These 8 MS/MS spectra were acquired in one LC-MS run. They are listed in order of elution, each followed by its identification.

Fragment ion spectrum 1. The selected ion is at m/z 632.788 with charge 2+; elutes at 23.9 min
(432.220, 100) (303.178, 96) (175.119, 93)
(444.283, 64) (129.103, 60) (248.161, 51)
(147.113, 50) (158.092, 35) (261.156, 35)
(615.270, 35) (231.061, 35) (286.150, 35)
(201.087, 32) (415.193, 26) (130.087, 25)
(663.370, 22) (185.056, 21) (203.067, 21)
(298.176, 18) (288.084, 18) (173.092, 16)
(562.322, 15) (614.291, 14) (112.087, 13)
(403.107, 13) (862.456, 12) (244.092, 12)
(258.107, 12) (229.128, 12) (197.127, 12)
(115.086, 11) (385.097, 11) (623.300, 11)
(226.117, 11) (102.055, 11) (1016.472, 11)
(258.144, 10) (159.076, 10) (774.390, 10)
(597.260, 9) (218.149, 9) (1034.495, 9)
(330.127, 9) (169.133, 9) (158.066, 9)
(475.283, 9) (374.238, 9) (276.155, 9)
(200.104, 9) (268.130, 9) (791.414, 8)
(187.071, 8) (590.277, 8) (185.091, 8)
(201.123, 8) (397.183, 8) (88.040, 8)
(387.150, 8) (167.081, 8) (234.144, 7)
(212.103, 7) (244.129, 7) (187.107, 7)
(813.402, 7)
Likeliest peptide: DDGDAQTSTLNK, probability 0.99
Interpreted peaks: 147.113 is y1, 261.156 is y2, 374.238 is y3, 475.283 is y4, 562.322 is y5, 663.370 is y6, 791.414 is y7, 862.456 is y8, 1034.495 is y10, 231.061 is b2, 288.084 is b3, 403.107 is b4, 129.103 is y1-H2O, 130.087 is y1-NH3, 244.129 is y2-NH3, 774.390 is y7-NH3, 385.097 is b4-H2O, 88.040 is a1, 203.067 is a2, 244.092 is internal GDA

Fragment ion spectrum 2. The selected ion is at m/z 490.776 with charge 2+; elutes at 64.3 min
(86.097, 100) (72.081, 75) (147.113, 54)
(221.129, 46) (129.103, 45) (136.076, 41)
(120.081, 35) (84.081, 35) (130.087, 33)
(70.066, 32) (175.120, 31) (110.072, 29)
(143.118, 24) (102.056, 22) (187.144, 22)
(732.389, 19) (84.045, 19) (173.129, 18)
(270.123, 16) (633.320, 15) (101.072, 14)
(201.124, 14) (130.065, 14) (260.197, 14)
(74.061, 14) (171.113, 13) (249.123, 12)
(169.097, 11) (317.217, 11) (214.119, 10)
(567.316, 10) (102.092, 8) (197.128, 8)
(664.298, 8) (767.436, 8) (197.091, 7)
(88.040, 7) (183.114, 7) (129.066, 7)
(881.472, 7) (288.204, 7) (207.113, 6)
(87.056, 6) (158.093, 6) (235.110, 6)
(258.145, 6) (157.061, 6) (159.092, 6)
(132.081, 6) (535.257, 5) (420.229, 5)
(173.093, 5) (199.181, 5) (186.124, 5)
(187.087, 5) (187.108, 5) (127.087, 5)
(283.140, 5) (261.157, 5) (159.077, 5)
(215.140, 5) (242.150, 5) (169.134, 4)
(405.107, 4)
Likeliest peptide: VNSLSYGLK, probability 0.99
Interpreted peaks: 147.113 is y1, 260.197 is y2, 317.217 is y3, 567.316 is y5, 767.436 is y7, 881.472 is y8, 214.119 is b2, 129.103 is y1-H2O, 130.087 is y1-NH3, 197.091 is b2-NH3, 283.140 is b3-H2O, 186.124 is a2, 72.081 is immonium V, 84.081 is immonium K-NH3, 86.097 is immonium L/I, 87.056 is immonium N, 136.076 is immonium Y

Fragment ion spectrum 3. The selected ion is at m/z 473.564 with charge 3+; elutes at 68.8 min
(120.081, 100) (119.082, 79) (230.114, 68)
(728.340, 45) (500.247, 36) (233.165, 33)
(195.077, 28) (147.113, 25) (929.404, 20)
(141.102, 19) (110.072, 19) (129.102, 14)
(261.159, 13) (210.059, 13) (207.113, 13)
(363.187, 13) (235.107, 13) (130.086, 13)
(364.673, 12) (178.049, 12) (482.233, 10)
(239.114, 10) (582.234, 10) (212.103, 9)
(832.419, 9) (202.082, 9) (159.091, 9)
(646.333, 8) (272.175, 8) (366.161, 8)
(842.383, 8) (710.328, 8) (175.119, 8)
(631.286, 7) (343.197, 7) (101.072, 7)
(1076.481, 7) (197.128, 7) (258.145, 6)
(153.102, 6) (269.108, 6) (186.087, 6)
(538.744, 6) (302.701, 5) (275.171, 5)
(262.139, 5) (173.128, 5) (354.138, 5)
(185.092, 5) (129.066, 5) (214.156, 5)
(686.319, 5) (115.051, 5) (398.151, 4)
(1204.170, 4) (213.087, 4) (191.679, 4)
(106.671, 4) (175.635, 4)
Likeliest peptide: TQIFSNPMHTDK, probability 0.99
Interpreted peaks: 147.113 is y1, 262.139 is y2, 363.187 is y3, 500.247 is y4, 631.286 is y5, 728.340 is y6, 364.673 is y6 2+, 842.383 is y7, 929.404 is y8, 1076.481 is y9, 538.744 is y9 2+, 230.114 is b2, 343.197 is b3, 129.102 is y1-H2O, 130.086 is y1-NH3, 482.233 is y4-H2O, 710.328 is y6-H2O, 212.103 is b2-H2O, 213.087 is b2-NH3, 202.082 is internal SN, 207.113 is internal FS-CO, 233.165 is internal IF-CO, 235.107 is internal FS, 239.114 is internal HT, 261.159 is internal IF, 269.108 is internal MH, 354.138 is internal HTD, 366.161 is internal PMH, 582.234 is internal PMHTD, 101.072 is immonium Q, 110.072 is immonium H, 120.081 is immonium F

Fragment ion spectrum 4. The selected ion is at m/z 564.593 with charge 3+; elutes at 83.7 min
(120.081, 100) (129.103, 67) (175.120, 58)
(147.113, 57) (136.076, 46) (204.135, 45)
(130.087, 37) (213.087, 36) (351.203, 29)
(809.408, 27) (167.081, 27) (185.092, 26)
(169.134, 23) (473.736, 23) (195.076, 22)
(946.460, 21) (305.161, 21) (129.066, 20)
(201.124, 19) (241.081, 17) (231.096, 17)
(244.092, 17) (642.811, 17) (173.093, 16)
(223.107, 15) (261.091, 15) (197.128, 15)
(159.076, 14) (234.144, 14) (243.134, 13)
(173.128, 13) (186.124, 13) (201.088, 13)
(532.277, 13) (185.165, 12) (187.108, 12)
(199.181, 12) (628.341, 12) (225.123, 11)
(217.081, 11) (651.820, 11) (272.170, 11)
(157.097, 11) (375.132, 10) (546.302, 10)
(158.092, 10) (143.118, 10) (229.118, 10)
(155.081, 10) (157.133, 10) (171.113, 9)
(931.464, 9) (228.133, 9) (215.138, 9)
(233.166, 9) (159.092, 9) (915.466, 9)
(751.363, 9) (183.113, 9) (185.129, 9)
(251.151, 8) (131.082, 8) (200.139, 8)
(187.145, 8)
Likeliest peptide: EEMENIHSEEIFGK, probability 0.90
Interpreted peaks: 147.113 is y1, 204.135 is y2, 351.203 is y3, 809.408 is y7, 946.460 is y8, 473.736 is y8 2+, 651.820 is y11 2+, 129.103 is y1-H2O, 130.087 is y1-NH3, 186.124 is y2-H2O, 187.108 is y2-NH3, 642.811 is y11-H2O 2+, 241.081 is b2-H2O, 231.096 is a2, 375.132 is internal MEN, 120.081 is immonium F

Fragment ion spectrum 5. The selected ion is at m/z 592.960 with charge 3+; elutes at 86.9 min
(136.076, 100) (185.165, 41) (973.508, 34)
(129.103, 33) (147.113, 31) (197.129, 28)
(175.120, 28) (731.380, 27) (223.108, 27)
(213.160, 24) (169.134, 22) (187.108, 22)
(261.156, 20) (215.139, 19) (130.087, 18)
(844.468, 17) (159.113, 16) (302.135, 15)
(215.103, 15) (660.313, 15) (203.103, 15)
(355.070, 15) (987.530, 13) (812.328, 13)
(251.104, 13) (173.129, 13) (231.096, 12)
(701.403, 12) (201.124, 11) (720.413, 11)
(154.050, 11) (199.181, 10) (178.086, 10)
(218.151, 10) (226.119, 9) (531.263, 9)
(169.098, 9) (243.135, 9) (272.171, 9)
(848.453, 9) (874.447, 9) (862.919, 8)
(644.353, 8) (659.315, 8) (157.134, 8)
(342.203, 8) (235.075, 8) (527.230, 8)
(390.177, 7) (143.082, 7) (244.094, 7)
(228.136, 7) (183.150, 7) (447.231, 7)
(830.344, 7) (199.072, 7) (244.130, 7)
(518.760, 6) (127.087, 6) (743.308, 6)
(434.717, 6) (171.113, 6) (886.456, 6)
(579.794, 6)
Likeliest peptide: HEM[Oxidation]LSESVQFNQLAK, probability 0.90
Interpreted peaks: 147.113 is y1, 218.151 is y2, 720.413 is y6, 848.453 is y7, 527.230 is b4, 743.308 is b6, 830.344 is b7, 129.103 is y1-H2O, 130.087 is y1-NH3, 201.124 is y2-NH3, 812.328 is b7-H2O

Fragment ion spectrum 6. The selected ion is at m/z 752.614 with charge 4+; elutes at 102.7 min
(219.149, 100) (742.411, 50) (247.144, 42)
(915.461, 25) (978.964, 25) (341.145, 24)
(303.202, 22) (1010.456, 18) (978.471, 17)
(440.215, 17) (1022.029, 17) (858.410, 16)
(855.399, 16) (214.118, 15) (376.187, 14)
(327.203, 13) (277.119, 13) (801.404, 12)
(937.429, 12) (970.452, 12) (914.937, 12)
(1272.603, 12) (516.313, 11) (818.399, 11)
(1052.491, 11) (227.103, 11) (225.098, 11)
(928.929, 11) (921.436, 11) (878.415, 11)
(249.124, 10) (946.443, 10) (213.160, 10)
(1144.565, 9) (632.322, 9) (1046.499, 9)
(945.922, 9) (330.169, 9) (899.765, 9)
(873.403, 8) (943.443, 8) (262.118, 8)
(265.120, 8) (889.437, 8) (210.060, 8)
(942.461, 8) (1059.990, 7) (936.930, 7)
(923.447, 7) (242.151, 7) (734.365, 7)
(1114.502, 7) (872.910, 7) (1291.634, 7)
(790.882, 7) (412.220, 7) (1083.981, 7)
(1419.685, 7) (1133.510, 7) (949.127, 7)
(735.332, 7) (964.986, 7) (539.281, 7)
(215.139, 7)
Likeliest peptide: VFEYIDREPQIQHNGEYM[Oxidation]PENVVGK, probability 0.90
Interpreted peaks: 303.202 is y3, 516.313 is y5, 742.411 is y7, 889.437 is y8, 247.144 is b2, 376.187 is b3, 923.447 is b7, 1052.491 is b8, 978.471 is b16 2+, 1059.990 is b17 2+, 1133.510 is b18 2+, 921.436 is y16-NH3 2+, 219.149 is a2, 341.145 is internal PEN, 440.215 is internal PENV, 539.281 is internal PENVV

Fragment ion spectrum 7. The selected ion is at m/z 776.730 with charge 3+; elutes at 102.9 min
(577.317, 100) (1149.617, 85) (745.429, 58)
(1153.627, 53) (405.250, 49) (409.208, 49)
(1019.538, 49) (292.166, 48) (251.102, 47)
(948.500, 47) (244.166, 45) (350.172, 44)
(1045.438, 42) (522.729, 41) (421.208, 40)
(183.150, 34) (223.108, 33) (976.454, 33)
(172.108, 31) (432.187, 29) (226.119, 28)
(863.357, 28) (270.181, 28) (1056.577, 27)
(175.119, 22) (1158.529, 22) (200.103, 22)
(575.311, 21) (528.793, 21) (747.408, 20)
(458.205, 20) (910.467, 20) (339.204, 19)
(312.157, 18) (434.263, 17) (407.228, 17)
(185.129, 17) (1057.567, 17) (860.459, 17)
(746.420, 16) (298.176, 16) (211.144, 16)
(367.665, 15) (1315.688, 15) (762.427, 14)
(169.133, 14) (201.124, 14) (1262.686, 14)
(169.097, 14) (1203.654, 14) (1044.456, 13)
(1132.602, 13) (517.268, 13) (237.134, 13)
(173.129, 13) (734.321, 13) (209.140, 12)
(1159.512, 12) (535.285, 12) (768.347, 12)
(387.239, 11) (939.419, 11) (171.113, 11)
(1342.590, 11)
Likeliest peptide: QAPQQQHDEIPPVDPIQYPK, probability 0.90
Interpreted peaks: 244.166 is y2, 407.228 is y3, 535.285 is y4, 745.429 is y6, 860.459 is y7, 1056.577 is y9, 528.793 is y9 2+, 1153.627 is y10, 577.317 is y10 2+, 200.103 is b2, 458.205 is b8-H2O 2+, 1044.456 is b9-H2O, 1045.438 is b9-NH3, 522.729 is b9-H2O 2+, 1158.529 is b10-NH3, 172.108 is a2, 312.157 is internal PVD, 339.204 is internal PIQ, 409.208 is internal PPVD, 734.321 is internal PQQQHD
Likely also present: SYVAIAGEGSAITSVK/2 at m/z 776.92, with 251.102 is b2, 350.172 is b3, 421.208 is b4, 434.263 is y4, 948.500 is y10, 1019.538 is y11, 1203.654 is y13

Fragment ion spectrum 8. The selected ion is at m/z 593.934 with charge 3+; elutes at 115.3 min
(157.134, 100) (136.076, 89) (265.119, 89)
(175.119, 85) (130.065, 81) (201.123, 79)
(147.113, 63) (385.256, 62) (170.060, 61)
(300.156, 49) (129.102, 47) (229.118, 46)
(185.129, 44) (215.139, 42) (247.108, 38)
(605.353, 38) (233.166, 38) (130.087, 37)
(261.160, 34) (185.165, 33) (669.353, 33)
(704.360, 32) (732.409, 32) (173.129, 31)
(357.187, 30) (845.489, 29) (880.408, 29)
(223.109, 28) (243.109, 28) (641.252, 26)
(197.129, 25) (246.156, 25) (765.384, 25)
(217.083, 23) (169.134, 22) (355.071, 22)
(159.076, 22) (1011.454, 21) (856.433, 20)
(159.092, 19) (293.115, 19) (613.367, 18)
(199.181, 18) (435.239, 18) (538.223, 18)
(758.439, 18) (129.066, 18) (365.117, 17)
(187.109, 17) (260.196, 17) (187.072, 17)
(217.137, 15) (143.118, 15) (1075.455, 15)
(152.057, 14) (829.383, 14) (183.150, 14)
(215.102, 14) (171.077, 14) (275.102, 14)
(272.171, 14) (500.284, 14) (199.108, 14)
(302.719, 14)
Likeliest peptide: EYLADLMDC[Carbamidomethyl]PHIM[Oxidation]R, probability 0.90
Interpreted peaks: 175.119 is y1, 435.239 is y3, 669.353 is y5, 829.383 is y6, 1075.455 is y8, 538.223 is y8 2+, 293.115 is b2, 605.353 is y5-CH4SO, 765.384 is y6-CH4SO, 880.408 is y7-CH4SO, 1011.454 is y8-CH4SO, 275.102 is b2-H2O, 265.119 is a2, 136.076 is immonium Y

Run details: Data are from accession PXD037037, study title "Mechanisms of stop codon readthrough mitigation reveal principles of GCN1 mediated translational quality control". The study covers Caenorhabditis elegans and Homo sapiens. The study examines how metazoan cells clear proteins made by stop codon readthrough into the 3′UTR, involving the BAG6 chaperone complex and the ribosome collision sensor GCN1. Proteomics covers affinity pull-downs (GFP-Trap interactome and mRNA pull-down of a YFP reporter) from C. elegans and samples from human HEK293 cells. The peptides result from digestion with trypsin. Data were collected with HCD fragmentation on Q Exactive HF.